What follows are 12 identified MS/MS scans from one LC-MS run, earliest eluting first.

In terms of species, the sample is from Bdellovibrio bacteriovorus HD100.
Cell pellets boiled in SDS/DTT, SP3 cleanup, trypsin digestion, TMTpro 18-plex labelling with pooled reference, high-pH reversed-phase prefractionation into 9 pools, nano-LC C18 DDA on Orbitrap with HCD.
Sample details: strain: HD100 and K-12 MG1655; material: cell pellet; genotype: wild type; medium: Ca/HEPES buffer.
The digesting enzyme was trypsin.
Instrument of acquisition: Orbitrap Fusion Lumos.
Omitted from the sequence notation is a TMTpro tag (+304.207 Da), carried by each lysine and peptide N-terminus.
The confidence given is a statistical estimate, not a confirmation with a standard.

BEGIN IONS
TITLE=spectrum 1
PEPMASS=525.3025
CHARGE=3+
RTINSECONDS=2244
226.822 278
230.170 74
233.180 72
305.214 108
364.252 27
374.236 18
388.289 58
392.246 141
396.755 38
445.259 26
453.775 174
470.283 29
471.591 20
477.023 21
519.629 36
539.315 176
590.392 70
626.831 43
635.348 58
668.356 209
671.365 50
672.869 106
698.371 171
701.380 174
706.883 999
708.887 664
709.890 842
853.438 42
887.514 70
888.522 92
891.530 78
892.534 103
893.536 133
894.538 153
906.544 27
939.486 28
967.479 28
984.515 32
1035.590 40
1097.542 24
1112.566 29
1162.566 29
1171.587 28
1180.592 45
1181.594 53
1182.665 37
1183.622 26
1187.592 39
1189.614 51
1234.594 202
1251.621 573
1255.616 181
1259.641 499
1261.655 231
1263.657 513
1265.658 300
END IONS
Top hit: SFENANKR
Conf.: very likely
Assigned peaks: whole tag (305.214), a1 (364.252), b1 (392.246), y4++ (396.755), y5-NH3++ (445.259), y5++ (453.775), p-NH3+++ (519.629), b2 (539.315), y2-NH3 (590.392), b3 (668.356), b5 (853.438), y5 (906.544), a6 (939.486), b6 (967.479), y6 (1035.590), y7 (1182.665)

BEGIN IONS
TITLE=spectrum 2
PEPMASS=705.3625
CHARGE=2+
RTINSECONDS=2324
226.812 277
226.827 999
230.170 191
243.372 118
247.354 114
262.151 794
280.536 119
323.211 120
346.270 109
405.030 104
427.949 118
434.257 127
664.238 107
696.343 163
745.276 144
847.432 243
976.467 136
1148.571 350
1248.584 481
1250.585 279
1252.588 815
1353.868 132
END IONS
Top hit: EEGGGLVSDSR
Conf.: very likely
Assigned peaks: y2 (262.151), b1 (434.257), y10 (976.467), b9 (1148.571)

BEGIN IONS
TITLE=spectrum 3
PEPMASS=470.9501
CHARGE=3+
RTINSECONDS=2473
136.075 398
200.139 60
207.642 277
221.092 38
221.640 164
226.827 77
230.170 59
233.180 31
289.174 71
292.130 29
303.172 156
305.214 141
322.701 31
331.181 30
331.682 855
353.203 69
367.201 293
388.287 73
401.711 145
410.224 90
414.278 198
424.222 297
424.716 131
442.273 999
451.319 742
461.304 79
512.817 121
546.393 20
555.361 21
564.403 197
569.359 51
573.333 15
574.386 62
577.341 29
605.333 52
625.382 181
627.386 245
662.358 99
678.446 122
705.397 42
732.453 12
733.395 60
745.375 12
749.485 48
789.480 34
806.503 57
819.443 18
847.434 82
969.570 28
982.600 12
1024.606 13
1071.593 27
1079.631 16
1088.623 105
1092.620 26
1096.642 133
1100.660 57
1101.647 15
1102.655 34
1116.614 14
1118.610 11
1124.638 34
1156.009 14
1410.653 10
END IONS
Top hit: HYGANIK
Conf.: near certain
Assigned peaks: immonium Y (136.075), int. YG (221.092), b1++ (221.640), int. YGA (292.130), b2++ (303.172), whole tag (305.214), b3++ (331.682), b4++ (367.201), a1 (414.278), b5++ (424.222), b1 (442.273), y1 (451.319), y2-H2O (546.393), y2 (564.403), a2 (577.341), b2 (605.333), b3 (662.358), y3 (678.446), a4 (705.397), y4-NH3 (732.453), b4 (733.395), y4 (749.485), y5-NH3 (789.480), y5 (806.503), a5 (819.443), b5 (847.434), y6 (969.570)

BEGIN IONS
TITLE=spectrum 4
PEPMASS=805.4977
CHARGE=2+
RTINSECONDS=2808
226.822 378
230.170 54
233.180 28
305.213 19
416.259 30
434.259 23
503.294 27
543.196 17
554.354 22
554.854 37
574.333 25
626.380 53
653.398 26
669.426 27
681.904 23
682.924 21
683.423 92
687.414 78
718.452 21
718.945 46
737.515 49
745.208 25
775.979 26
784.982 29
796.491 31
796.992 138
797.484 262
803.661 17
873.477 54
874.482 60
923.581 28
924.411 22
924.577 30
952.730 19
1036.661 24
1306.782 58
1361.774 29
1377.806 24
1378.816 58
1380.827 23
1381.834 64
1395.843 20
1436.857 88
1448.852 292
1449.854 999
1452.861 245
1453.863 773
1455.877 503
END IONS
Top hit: KGEIASGIAR
Conf.: very likely
Assigned peaks: whole tag (305.213), y4 (416.259), y5 (503.294), b5++ (554.354), y6 (574.333), b7++ (626.380), b8++ (682.924), y7 (687.414), b1 (737.515), p-H2O++ (796.491), p-NH3++ (796.992), y9 (873.477), b3 (923.581), b3 M+1 (924.577), b4 (1036.661)

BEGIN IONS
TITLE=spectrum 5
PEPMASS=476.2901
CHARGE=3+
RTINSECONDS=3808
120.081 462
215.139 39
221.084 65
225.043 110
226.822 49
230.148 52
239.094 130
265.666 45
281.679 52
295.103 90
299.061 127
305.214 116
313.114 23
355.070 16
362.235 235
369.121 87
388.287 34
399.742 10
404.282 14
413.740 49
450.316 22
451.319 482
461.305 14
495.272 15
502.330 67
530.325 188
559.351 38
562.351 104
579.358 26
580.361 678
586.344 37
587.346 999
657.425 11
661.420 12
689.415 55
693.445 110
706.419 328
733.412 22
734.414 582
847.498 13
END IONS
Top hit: GPAGFIEK
Conf.: near certain
Assigned peaks: immonium F (120.081), y2-H2O++ (281.679), whole tag (305.214), b1 (362.235), y1 (451.319), a3 (502.330), b3 (530.325), a4 (559.351), y2-H2O (562.351), y2 (580.361), b4 (587.346), y3 (693.445), a5 (706.419), b5 (734.414), b6 (847.498)

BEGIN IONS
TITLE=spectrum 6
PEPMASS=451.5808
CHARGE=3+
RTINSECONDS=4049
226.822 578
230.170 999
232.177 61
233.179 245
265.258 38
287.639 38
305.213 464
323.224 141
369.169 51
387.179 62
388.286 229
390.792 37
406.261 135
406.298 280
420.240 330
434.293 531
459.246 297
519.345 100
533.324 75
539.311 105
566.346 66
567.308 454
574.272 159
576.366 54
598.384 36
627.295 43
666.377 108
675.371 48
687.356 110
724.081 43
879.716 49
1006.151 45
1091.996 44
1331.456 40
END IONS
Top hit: DFVLDHFR
Conf.: near certain
Assigned peaks: y4++ (287.639), whole tag (305.213), b1 (420.240), y3 (459.246), a2 (539.311), b2 (567.308), y4 (574.272), b3 (666.377), y5 (687.356)

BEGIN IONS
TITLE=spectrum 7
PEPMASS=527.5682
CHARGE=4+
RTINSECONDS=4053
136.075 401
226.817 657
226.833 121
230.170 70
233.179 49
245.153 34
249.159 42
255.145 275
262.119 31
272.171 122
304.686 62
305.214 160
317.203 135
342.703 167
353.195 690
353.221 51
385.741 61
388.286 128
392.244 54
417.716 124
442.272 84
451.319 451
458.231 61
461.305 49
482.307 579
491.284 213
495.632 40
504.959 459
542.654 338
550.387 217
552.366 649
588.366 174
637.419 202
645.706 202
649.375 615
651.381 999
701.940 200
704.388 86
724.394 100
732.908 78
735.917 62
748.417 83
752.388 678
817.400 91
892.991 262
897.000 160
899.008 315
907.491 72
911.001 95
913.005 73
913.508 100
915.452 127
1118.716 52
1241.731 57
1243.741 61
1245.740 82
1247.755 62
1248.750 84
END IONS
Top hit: REDEFVKIPLPR
Conf.: very likely
Assigned peaks: y2-NH3 (255.145), y2 (272.171), whole tag (305.214), b3++ (353.195), b4++ (417.716), y4 (482.307), b7+++ (504.959), b8+++ (542.654), y8++ (637.419), y9++ (701.940), b7-NH3++ (748.417), b4-NH3 (817.400)

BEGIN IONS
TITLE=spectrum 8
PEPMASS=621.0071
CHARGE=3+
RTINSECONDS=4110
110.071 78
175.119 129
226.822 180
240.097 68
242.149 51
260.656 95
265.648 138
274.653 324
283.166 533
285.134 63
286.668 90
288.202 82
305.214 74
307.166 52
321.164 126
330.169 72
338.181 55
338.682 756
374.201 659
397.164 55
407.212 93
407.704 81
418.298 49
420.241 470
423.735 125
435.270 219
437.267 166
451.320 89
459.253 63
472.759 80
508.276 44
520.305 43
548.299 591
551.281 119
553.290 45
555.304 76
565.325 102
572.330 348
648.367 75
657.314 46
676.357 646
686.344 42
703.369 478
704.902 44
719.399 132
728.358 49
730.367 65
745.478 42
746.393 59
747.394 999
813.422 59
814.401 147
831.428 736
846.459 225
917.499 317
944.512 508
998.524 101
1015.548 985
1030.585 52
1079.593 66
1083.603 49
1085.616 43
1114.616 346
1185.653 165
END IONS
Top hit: DQQAVAIQMHFLR
Conf.: near certain
Assigned peaks: immonium H (110.071), y1 (175.119), int. IQ (242.149), int. HF (285.134), y4++ (286.668), y2 (288.202), whole tag (305.214), int. QMH (397.164), y6-NH3++ (407.704), b1 (420.241), y3 (435.270), y7++ (472.759), y8++ (508.276), a2 (520.305), b2 (548.299), y4-NH3 (555.304), y4 (572.330), a3 (648.367), b3 (676.357), y5-NH3 (686.344), y5 (703.369), a4 (719.399), b4-NH3 (730.367), b4 (747.394), y6-NH3 (814.401), y6 (831.428), b5 (846.459), b6 (917.499), y7 (944.512), y8-NH3 (998.524), y8 (1015.548), b7 (1030.585), y9 (1114.616), y10 (1185.653)

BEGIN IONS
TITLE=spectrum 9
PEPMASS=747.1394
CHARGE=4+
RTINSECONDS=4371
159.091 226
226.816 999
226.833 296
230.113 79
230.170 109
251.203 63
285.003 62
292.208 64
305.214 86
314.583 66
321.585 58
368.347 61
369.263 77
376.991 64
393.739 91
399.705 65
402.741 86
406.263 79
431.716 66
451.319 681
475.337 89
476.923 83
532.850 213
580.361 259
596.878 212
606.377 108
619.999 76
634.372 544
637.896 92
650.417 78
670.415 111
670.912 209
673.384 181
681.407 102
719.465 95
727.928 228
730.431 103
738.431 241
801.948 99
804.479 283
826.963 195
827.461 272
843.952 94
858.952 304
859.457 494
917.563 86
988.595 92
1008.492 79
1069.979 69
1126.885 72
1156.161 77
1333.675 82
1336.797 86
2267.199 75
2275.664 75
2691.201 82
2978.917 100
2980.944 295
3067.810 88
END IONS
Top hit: KLVDQFDM[Oxidation]DWGSNSGTEK
Conf.: near certain
Assigned peaks: immonium W (159.091), whole tag (305.214), b1++ (369.263), y1 (451.319), b3++ (475.337), b4++ (532.850), y2 (580.361), b5++ (596.878), b6++ (670.415), y3 (681.407), b7++ (727.928), y4 (738.431), b9++ (858.952), b9++ M+1 (859.457)

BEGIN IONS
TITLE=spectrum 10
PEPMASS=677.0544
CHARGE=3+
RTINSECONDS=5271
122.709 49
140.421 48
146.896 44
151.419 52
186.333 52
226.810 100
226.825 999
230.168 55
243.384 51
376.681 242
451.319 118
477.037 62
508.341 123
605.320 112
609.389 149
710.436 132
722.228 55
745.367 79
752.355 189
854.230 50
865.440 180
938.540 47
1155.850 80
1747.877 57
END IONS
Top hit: NADM[Oxidation]LLLDLTTGK
Conf.: near certain
Assigned peaks: y1 (451.319), y2 (508.341), b3 (605.320), y3 (609.389), y4 (710.436), b4 (752.355), b5 (865.440), y6 (938.540)

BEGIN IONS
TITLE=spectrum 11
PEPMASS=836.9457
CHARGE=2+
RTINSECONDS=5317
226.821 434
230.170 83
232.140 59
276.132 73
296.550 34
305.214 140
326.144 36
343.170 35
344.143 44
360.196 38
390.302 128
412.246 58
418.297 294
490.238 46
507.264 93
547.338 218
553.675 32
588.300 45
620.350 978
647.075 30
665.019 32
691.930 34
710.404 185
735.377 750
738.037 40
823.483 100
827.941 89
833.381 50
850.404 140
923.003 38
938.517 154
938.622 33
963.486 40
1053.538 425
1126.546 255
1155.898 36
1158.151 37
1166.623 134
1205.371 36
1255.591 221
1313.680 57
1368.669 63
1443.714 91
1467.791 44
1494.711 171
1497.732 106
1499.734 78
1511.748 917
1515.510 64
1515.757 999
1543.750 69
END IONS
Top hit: LEYLDDIFQGR
Conf.: near certain
Assigned peaks: y2 (232.140), int. FQ (276.132), whole tag (305.214), y3-NH3 (343.170), int. LDD (344.143), y3 (360.196), a1 (390.302), b1 (418.297), y4-NH3 (490.238), y4 (507.264), b2 (547.338), y5 (620.350), b3 (710.404), y6 (735.377), b4 (823.483), p-H2O++ (827.941), y7-NH3 (833.381), y7 (850.404), b5 (938.517), y8 (963.486), b6 (1053.538), y9 (1126.546), b7 (1166.623), y10 (1255.591), b8 (1313.680)

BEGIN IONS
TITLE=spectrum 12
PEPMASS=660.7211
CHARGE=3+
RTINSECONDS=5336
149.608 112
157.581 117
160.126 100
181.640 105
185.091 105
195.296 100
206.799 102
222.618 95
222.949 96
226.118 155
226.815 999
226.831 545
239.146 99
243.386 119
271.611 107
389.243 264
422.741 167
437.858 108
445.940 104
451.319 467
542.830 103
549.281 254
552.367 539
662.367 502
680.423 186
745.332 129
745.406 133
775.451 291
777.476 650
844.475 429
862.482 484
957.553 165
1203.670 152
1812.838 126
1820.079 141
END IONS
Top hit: EDILSLLDPQTK
Conf.: near certain
Assigned peaks: int. PQ (226.118), y4++ (389.243), y1 (451.319), b2 (549.281), y2 (552.367), b3 (662.367), y3 (680.423), b4 (775.451), y4 (777.476), b5-H2O (844.475), b5 (862.482), b6-H2O (957.553), b8 (1203.670)